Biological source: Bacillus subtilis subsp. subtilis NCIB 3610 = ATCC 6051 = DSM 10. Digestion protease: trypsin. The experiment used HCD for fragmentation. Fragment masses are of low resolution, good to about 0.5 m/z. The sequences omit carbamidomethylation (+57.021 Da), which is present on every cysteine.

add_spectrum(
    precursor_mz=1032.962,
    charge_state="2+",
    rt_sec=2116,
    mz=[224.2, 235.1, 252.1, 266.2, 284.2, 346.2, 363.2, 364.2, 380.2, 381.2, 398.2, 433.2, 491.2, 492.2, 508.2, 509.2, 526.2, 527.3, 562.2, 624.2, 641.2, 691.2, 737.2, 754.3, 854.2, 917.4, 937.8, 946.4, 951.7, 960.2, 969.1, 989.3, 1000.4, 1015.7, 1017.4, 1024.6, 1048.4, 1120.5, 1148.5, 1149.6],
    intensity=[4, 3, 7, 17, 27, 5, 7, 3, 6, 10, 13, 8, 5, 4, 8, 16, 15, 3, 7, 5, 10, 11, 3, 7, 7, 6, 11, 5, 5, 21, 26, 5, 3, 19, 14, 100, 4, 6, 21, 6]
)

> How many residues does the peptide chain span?
15 residues in total.

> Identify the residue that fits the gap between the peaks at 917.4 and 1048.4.
Gap 131.0: methionine (M), residue mass 131.0.

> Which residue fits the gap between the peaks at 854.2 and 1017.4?
It works out to 163.2, which fits tyrosine (Y) (residue mass 163.1).

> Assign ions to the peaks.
{"284.2": "y2+ +HK", "398.2": "y3+ +N", "526.2": "y4+ +Q", "641.2": "y5+ +D", "754.3": "y6+ +L", "917.4": "y7+ +Y", "1048.4": "y8+ +M", "433.2": "b3+ +RFE", "562.2": "b4+ +E", "691.2": "b5+ +E", "854.2": "b6+ +Y", "1017.4": "b7+ +Y", "1148.5": "b8+ +M", "266.2": "y2-H2O+", "380.2": "y3-H2O+", "381.2": "y3-NH3+", "508.2": "y4-H2O+", "624.2": "y5-NH3+", "1000.4": "b7-NH3+", "989.3": "a7+", "1120.5": "a8+", "509.2": "y4-NH3+ or b7++", "527.3": "y4+ iso1", "1149.6": "b8+ iso1"}

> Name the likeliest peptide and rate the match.
RFEEEYYMYLDQNHK, firm, 99%